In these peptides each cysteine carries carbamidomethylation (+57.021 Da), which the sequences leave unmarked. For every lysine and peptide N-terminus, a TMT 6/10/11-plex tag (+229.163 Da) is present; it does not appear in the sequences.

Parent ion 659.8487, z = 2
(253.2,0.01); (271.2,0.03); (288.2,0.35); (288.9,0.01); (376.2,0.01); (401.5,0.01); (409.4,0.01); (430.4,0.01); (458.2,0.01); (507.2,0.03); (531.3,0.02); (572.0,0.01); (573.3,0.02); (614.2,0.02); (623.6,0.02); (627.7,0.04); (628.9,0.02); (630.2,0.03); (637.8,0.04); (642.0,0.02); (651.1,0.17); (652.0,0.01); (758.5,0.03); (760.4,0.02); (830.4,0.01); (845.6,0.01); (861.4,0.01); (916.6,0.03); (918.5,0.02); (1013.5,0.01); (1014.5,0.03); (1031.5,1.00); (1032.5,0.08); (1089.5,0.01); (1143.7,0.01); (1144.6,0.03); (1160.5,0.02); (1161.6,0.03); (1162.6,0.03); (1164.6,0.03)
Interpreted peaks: {"y2-NH3": 271.2, "y2": 288.2, "precursor-H2O++": 651.1, "b6": 758.5, "b8": 916.6, "b9": 1031.5, "b10": 1144.6}
Sequence: GNGTAQSADLR
Posterior probability: 0.99
Other candidates: none in contention
Elemental formula: C50[13C]4H92N17[15N]O20
Calculated mass: 1317.6840 Da
Error: -0.9 ppm
Intensity explained: 71%
Bond coverage: 4 of 10
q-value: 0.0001
Source protein: Neuron navigator 2 (NAV2, Q8IVL1)
Observed mass: 1317.683 Da
Order not shown by the fragments: G1-Q6, S7-A8

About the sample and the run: The sample derives from Homo sapiens. Conditions of this sample: fraction: 5. The proteins underwent trypsin digestion. For these measurements the instrument was Orbitrap Fusion Lumos and fragmentation was done by CID. Fragment masses are of low resolution, good to about 0.5 m/z.